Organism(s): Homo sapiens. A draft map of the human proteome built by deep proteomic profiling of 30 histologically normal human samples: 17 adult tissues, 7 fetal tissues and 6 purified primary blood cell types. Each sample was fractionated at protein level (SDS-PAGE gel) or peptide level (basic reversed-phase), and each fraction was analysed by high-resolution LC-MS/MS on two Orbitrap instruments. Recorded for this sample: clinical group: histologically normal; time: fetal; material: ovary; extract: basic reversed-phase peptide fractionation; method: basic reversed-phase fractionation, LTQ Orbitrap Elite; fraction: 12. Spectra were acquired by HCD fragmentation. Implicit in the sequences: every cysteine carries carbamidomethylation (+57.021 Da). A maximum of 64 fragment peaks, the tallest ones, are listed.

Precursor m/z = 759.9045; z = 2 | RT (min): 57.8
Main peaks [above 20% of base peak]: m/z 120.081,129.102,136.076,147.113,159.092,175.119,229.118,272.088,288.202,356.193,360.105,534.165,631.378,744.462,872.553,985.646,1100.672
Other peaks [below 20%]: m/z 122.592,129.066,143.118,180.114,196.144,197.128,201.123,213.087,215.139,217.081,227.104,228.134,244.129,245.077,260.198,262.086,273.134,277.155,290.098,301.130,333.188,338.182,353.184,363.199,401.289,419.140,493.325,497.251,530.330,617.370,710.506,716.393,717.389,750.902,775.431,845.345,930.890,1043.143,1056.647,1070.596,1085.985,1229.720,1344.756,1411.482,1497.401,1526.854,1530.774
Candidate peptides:
- SSDEDLKLTELLR (prob. 0.99)
Formula: C64H111N17O25 | Intensity explained: 51% | Protein match: Sorting nexin-5 (SNX5, Q9Y5X3) | Residues: 284-296 | Measured neutral mass: 1517.794 Da
Matched peaks:
175.119 → y1+
197.128 → int LT-H2O
201.123 → int DL-CO
215.139 → int LT
217.081 → int DE-CO
229.118 → int DL
245.077 → int DE
272.088 → b3-H2O+
288.202 → y2+
290.098 → b3+
360.105 → int DED
401.289 → y3+
419.140 → b4+
493.325 → y8++
530.330 → y4+
534.165 → b5+
631.378 → y5+
716.393 → y12++
744.462 → y6+
750.902 → precursor-H2O++
872.553 → y7+
985.646 → y8+
1100.672 → y9+
1229.720 → y10+
1344.756 → y11+